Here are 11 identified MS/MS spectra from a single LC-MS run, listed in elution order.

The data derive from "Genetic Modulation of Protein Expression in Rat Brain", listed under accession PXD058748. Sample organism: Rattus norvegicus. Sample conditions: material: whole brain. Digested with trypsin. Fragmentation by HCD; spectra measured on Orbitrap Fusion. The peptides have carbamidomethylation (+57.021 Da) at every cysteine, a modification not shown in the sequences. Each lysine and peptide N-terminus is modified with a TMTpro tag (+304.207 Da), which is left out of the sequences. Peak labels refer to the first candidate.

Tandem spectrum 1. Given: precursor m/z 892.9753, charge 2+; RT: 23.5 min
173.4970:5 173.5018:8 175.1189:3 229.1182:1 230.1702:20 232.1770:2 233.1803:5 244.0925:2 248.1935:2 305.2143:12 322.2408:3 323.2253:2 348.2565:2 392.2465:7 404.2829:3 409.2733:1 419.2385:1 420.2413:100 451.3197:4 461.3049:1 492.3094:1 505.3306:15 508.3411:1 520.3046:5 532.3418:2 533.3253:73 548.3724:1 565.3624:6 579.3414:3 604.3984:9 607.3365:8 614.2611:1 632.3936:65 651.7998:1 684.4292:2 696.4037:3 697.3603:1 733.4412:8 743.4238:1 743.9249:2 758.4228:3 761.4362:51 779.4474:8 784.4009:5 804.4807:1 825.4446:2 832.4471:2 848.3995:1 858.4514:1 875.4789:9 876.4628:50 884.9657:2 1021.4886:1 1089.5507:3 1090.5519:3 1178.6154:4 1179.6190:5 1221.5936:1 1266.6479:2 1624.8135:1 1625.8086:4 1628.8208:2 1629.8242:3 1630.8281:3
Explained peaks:
- tag ion, 305.2143
- b1, 392.2465
- y1, 451.3197
- a2, 492.3094
- y2, 508.3411
- b2, 520.3046
- y3, 565.3624
- a3, 579.3414
- b3, 607.3365
- y4, 696.4037
- y10 2+, 697.3603
- y5, 825.4446
- b5, 832.4471
- b7, 1089.5507
- b7 isotope, 1090.5519
- y8, 1178.6154
- y8 isotope, 1179.6190
Proposed sequence: SQSPQQEMGGK
Match probability: 90%

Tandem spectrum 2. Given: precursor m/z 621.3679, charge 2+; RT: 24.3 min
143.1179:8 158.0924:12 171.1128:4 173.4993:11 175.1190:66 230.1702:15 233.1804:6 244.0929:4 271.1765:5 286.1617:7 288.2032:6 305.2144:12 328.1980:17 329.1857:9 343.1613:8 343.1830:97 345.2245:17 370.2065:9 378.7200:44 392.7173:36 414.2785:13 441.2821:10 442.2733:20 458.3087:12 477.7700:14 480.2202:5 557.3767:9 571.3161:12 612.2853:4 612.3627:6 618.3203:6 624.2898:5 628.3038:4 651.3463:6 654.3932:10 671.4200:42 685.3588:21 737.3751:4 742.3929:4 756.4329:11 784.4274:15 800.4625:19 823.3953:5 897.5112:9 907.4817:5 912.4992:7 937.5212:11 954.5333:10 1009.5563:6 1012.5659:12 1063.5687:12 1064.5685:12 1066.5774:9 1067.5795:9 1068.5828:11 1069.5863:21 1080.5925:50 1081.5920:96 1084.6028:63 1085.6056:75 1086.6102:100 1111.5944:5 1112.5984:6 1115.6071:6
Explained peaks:
- y1-NH3, 158.0924
- y1, 175.1190
- y2-NH3, 271.1765
- y2, 288.2032
- tag ion, 305.2144
- y3-NH3, 328.1980
- internal ENV, 343.1613
- y3, 345.2245
- b4 2+, 392.7173
- a1, 414.2785
- y4-NH3, 441.2821
- b1, 442.2733
- y4, 458.3087
- b6 2+, 477.7700
- y5, 557.3767
- b2, 571.3161
- precursor-H2O 2+, 612.3627
- y6-NH3, 654.3932
- y6, 671.4200
- b3, 685.3588
- a4, 756.4329
- b4, 784.4274
- y7, 800.4625
- b5, 897.5112
- b6, 954.5333
Proposed sequence: HENVIGIR
Match probability: 99%

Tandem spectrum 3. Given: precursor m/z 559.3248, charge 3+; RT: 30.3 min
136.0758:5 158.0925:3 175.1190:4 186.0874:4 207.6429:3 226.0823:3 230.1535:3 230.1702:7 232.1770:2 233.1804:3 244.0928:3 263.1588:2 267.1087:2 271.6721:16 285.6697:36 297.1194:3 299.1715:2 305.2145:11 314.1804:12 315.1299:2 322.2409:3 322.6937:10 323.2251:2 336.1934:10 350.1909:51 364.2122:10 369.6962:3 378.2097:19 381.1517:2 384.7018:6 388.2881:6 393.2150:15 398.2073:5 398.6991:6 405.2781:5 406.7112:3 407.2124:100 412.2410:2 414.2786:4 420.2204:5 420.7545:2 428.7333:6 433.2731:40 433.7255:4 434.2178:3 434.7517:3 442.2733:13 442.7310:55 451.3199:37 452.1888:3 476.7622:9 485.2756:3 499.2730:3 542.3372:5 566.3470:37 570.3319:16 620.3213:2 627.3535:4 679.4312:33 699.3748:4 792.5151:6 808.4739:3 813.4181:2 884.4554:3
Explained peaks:
- internal NA-CO, 158.0925
- internal NA, 186.0874
- internal EN-H2O, 226.0823
- internal EN, 244.0928
- internal HE, 267.1087
- b2 2+, 285.6697
- internal ENA-H2O, 297.1194
- internal NAI, 299.1715
- tag ion, 305.2145
- internal ENA, 315.1299
- b3 2+, 350.1909
- internal HEN, 381.1517
- b4-H2O 2+, 398.2073
- b4-NH3 2+, 398.6991
- a1, 405.2781
- b4 2+, 407.2124
- b1, 433.2731
- b5-H2O 2+, 433.7255
- b5-NH3 2+, 434.2178
- b5 2+, 442.7310
- y1, 451.3199
- internal HENA, 452.1888
- b6 2+, 499.2730
- a2, 542.3372
- y2, 566.3470
- b2, 570.3319
- y3, 679.4312
- b3, 699.3748
- y4, 792.5151
- b4, 813.4181
- b5, 884.4554
Proposed sequence: QHENAILDK
Match probability: 99%

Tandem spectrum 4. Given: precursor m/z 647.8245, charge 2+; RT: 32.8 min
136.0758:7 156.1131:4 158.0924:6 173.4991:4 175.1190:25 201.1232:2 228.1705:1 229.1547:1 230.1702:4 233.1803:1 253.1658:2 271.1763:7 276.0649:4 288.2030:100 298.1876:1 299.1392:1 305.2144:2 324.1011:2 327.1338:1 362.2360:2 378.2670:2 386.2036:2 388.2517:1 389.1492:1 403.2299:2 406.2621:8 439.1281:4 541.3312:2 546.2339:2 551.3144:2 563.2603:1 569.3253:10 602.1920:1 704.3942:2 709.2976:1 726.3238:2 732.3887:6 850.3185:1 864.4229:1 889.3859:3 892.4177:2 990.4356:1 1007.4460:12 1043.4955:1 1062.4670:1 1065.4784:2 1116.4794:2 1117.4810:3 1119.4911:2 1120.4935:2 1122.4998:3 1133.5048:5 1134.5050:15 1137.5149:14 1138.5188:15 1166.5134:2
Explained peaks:
- immonium Y, 136.0758
- y1-NH3, 158.0924
- y1, 175.1190
- y2-NH3, 271.1763
- internal CD, 276.0649
- y2, 288.2030
- internal YY-CO, 299.1392
- tag ion, 305.2144
- internal YC, 324.1011
- internal YY, 327.1338
- a1, 378.2670
- y3-NH3, 386.2036
- internal CDL, 389.1492
- y3, 403.2299
- b1, 406.2621
- internal YCD, 439.1281
- a2, 541.3312
- y4-NH3, 546.2339
- b2-H2O, 551.3144
- y4, 563.2603
- b2, 569.3253
- internal YYCD, 602.1920
- a3, 704.3942
- y5-NH3, 709.2976
- y5, 726.3238
- b3, 732.3887
- a4, 864.4229
- y6, 889.3859
- b4, 892.4177
- b5, 1007.4460
Proposed sequence: TYYCDLR
Match probability: 99%

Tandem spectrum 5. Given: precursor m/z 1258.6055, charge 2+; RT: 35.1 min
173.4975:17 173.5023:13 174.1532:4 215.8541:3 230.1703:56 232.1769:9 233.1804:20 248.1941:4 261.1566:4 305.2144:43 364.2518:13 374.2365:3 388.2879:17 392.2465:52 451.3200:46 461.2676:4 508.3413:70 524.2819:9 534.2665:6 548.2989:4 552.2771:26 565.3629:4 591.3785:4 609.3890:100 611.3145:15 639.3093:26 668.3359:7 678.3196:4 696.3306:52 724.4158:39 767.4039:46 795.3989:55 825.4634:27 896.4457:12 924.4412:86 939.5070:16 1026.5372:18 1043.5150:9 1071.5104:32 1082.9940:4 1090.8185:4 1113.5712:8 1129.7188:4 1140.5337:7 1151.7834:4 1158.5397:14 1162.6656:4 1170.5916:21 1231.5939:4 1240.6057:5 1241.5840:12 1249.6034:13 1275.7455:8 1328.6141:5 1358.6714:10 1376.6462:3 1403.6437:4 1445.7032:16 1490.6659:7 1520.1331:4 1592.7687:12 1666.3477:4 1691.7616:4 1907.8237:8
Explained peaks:
- tag ion, 305.2144
- a1, 364.2518
- b1, 392.2465
- y1, 451.3200
- y2, 508.3413
- a2, 524.2819
- b2-H2O, 534.2665
- b2, 552.2771
- y3-H2O, 591.3785
- y3, 609.3890
- a3, 611.3145
- b3, 639.3093
- a4, 668.3359
- b4-H2O, 678.3196
- b4, 696.3306
- y4, 724.4158
- a5, 767.4039
- b5, 795.3989
- y5, 825.4634
- a6, 896.4457
- b6, 924.4412
- y6, 939.5070
- y7, 1026.5372
- a7, 1043.5150
- b7, 1071.5104
- y8, 1113.5712
- b8-H2O, 1140.5337
- b8, 1158.5397
- y9, 1170.5916
- y10-NH3, 1240.6057
- b9-H2O, 1241.5840
- precursor-H2O 2+, 1249.6034
- b10-H2O, 1328.6141
- y11, 1358.6714
- b11, 1403.6437
- y12, 1445.7032
- b12, 1490.6659
- y13, 1592.7687
- b14, 1691.7616
- b16, 1907.8237
Proposed sequence: SCSGVEFSTSGSSNTDTGK
Match probability: 99%

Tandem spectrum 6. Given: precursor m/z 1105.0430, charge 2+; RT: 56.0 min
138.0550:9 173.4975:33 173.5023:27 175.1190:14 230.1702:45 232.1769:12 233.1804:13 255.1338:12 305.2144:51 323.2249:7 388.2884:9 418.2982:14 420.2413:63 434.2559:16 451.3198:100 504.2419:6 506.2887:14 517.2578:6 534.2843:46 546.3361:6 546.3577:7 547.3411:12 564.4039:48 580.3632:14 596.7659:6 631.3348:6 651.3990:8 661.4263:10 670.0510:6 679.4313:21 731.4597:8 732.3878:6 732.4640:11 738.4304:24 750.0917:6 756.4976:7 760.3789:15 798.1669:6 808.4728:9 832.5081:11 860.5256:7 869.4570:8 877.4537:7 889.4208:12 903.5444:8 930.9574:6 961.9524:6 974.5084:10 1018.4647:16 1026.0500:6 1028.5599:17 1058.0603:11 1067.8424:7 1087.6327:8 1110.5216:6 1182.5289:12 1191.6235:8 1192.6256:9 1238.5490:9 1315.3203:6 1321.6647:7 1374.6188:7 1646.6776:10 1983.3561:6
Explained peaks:
- tag ion, 305.2144
- b1, 420.2413
- y1, 451.3198
- a2, 506.2887
- b2-NH3, 517.2578
- b2, 534.2843
- y2, 564.4039
- b3, 631.3348
- y3-H2O, 661.4263
- y3, 679.4313
- a4, 732.3878
- b4, 760.3789
- y4, 808.4728
- b5, 889.4208
- b6, 1018.4647
- y6, 1028.5599
- y7, 1191.6235
- y7 isotope, 1192.6256
- b8, 1238.5490
Proposed sequence: DNPEEEYGYEDLK
Match probability: 99%

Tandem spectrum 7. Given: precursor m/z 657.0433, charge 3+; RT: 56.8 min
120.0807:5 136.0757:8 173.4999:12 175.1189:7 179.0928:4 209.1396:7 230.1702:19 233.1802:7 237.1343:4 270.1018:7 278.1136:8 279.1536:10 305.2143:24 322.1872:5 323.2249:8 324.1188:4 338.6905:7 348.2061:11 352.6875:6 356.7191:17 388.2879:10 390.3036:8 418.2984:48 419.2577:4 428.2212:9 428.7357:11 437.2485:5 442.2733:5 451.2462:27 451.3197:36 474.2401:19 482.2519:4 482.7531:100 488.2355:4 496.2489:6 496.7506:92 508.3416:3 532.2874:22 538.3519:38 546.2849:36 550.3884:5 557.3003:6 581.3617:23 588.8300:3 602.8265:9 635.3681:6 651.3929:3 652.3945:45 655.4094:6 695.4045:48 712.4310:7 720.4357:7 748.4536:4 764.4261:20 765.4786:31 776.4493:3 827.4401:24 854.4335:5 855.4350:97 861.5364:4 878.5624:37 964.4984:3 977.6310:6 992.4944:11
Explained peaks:
- immonium Y, 136.0757
- internal HV-CO, 209.1396
- internal HV, 237.1343
- internal YN, 278.1136
- tag ion, 305.2143
- a1, 390.3036
- b1, 418.2984
- y1, 451.3197
- b5-NH3 2+, 488.2355
- b5 2+, 496.7506
- y2, 538.3519
- b6 2+, 546.2849
- b2, 581.3617
- b7 2+, 602.8265
- y3-NH3, 635.3681
- y3, 652.3945
- b3, 695.4045
- y4-NH3, 748.4536
- y4, 765.4786
- a4, 827.4401
- b4, 855.4350
- y5-NH3, 861.5364
- y5, 878.5624
- a5, 964.4984
- y6, 977.6310
- b5, 992.4944
Proposed sequence: IYNCHVLLNSK
Match probability: 99%

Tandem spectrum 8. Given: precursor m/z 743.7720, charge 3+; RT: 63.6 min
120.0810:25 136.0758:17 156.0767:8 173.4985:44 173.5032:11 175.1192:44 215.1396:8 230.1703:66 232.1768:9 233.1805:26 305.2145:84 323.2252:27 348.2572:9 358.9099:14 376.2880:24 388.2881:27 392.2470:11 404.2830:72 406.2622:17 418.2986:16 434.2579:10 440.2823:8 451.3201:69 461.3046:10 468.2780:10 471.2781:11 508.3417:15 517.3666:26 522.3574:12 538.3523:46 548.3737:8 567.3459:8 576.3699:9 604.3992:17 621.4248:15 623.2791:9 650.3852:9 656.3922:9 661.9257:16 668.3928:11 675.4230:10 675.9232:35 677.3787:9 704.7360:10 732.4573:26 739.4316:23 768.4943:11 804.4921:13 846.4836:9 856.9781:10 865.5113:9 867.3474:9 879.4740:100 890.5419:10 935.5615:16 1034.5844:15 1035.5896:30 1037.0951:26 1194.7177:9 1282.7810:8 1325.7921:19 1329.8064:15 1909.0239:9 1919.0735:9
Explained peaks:
- tag ion, 305.2145
- a1, 376.2880
- b1, 404.2830
- y1, 451.3201
- b2, 517.3666
- y2, 538.3523
- b3, 604.3992
- y6 2+, 656.3922
- b6 2+, 675.9232
- b4, 732.4573
- b9 2+, 846.4836
- y9 2+, 856.9781
- y5, 879.4740
Proposed sequence: VLSQWKPEDSK
Match probability: 99%

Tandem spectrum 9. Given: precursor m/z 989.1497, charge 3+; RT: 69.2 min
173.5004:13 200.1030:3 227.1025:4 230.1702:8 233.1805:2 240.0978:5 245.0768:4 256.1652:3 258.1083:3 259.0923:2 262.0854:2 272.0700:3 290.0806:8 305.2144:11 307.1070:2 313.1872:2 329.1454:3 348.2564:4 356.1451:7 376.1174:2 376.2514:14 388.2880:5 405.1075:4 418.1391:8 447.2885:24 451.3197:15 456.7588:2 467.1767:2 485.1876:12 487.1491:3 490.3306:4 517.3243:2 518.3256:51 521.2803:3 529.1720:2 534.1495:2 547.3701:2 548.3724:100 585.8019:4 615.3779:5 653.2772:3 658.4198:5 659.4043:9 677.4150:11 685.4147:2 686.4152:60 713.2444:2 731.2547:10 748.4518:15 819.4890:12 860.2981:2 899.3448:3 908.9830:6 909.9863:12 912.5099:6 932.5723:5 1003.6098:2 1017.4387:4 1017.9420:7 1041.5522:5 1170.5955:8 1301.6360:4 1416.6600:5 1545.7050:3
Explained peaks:
- internal QA, 200.1030
- internal PE, 227.1025
- internal EQ-H2O, 240.0978
- internal DE, 245.0768
- internal ALA, 256.1652
- internal EQ, 258.1083
- internal EE, 259.0923
- internal EC-CO, 262.0854
- internal EC-H2O, 272.0700
- internal EC, 290.0806
- tag ion, 305.2144
- internal QAL, 313.1872
- internal EQA, 329.1454
- a1, 348.2564
- internal PEE, 356.1451
- internal EMD, 376.1174
- b1, 376.2514
- internal DEC, 405.1075
- internal CEQ, 418.1391
- b2, 447.2885
- y1, 451.3197
- internal PEEE, 485.1876
- a3, 490.3306
- b3, 518.3256
- internal DECE, 534.1495
- y2, 548.3724
- b4, 615.3779
- internal PAPEEE, 653.2772
- a5, 658.4198
- y3-H2O, 659.4043
- y3, 677.4150
- b5, 686.4152
- internal PEEEMD, 731.2547
- y4, 748.4518
- y5, 819.4890
- b7, 912.5099
- y6, 932.5723
- y7, 1003.6098
- b8, 1041.5522
- b9, 1170.5955
- b10, 1301.6360
- b11, 1416.6600
- b12, 1545.7050
Proposed sequence: AAAPAPEEEMDECEQALAAEPK
Match probability: 99%

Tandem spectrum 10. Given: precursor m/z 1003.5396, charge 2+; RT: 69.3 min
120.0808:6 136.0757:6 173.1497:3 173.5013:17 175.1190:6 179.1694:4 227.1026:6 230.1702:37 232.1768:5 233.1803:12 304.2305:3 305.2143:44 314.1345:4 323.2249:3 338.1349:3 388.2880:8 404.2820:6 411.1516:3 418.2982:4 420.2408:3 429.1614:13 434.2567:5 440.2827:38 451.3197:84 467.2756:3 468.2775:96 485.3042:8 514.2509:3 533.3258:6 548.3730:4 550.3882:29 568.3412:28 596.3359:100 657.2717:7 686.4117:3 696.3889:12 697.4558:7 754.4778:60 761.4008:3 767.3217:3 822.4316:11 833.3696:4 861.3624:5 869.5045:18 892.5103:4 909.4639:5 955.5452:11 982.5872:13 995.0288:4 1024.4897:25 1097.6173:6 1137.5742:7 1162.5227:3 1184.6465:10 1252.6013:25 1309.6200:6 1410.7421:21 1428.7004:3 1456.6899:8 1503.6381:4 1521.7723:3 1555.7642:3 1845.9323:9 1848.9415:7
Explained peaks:
- immonium F, 120.0808
- immonium Y, 136.0757
- internal PE, 227.1026
- tag ion, 305.2143
- internal PES, 314.1345
- internal PESD, 429.1614
- a1, 440.2827
- y1, 451.3197
- b1, 468.2775
- y2, 550.3882
- a2, 568.3412
- b2, 596.3359
- internal PESDID, 657.2717
- y3, 697.4558
- y4, 754.4778
- b4, 822.4316
- y5, 869.5045
- b5, 909.4639
- y6, 982.5872
- precursor-NH3 2+, 995.0288
- b6, 1024.4897
- y7, 1097.6173
- b7, 1137.5742
- y8, 1184.6465
- b8, 1252.6013
- b9, 1309.6200
- y10, 1410.7421
- a10, 1428.7004
- b10, 1456.6899
- y11-NH3, 1521.7723
- b11, 1555.7642
Proposed sequence: YQPESDIDGFVK
Match probability: 99%

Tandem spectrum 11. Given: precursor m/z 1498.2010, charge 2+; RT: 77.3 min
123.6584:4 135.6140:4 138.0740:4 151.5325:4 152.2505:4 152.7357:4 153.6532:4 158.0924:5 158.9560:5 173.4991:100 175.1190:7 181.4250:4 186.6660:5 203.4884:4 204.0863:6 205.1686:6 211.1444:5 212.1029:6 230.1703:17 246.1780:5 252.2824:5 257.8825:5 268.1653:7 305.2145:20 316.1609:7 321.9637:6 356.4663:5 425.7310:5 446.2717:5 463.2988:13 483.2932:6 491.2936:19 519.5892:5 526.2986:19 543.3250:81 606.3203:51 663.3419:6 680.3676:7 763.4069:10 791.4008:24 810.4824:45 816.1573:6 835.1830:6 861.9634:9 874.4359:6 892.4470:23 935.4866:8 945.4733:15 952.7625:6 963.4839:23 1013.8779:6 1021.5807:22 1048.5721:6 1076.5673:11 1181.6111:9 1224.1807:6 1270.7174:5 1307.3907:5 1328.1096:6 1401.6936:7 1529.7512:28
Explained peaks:
- y1-NH3, 158.0924
- y1, 175.1190
- internal IP, 211.1444
- internal PN, 212.1029
- internal PGI, 268.1653
- tag ion, 305.2145
- y3-NH3, 316.1609
- y4, 446.2717
- a1, 463.2988
- b1, 491.2936
- y5-NH3, 526.2986
- y5, 543.3250
- b2, 606.3203
- b3, 663.3419
- a4, 763.4069
- b4, 791.4008
- y8, 810.4824
- b5-H2O, 874.4359
- b5, 892.4470
- a6, 935.4866
- b6-H2O, 945.4733
- b6, 963.4839
- y10, 1021.5807
- a7, 1048.5721
- b7, 1076.5673
- y11, 1181.6111
- y13, 1401.6936
- y15, 1529.7512
Proposed sequence: WDGQTAICDDGAGYCPNPGIPIGTR
Match probability: 99%